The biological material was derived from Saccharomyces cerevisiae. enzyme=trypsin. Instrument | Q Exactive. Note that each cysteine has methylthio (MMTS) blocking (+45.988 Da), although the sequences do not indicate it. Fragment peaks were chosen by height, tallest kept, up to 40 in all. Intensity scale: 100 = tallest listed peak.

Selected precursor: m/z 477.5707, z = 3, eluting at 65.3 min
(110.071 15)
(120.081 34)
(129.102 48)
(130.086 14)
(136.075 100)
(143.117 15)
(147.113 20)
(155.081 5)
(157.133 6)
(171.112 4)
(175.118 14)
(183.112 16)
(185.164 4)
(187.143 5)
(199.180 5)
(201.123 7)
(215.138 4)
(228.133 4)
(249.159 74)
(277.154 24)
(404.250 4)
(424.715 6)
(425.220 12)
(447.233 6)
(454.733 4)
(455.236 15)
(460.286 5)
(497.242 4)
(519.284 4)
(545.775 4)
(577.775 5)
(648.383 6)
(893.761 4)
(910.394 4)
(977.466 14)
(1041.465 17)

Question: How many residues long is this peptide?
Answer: Residues: 11.

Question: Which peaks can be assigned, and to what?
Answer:
m/z 120.08: imm(F)
m/z 129.10: y1-H2O
m/z 130.09: y1-NH3
m/z 136.08: imm(Y)
m/z 147.11: y1
m/z 228.13: internal IN
m/z 249.16: a2
m/z 277.15: b2
m/z 404.25: y3
m/z 545.78: y9-CH4SO^2
m/z 577.78: y9^2
m/z 910.39: y7-NH3
m/z 977.47: y8-CH4SO
m/z 1041.47: y8

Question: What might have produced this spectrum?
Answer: IYINNFM[Oxidation]DKEK (secure)

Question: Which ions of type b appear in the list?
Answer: b2.

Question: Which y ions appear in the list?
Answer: y1, y3, y8 and y9.

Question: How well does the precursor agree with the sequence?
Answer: We calculate m/z 477.5710, so the error is -0.6 ppm.

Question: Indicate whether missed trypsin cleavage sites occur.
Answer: 1 found, after K9.